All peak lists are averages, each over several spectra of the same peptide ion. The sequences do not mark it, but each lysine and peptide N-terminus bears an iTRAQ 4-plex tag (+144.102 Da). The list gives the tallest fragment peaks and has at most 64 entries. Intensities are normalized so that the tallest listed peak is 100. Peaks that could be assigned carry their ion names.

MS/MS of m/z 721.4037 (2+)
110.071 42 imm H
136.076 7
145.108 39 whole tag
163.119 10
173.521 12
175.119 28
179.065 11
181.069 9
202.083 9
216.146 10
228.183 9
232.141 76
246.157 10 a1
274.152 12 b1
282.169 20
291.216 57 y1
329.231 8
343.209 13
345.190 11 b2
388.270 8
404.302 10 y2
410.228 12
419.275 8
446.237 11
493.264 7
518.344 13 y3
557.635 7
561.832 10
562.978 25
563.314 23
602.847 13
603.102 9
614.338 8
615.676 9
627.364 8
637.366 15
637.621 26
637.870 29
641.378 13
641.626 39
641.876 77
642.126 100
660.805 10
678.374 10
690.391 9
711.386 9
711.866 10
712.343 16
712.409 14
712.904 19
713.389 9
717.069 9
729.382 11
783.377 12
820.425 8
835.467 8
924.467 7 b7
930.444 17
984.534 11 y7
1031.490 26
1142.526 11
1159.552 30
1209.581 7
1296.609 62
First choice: EALSNHQNIK (0.99)
Modified residues: only the fixed ones; Elemental formula: C56[13C]6H104N18[15N]2O19; Matched intensity: 18%

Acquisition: This one is from Plasmodium falciparum. Precursor fragmentation: HCD.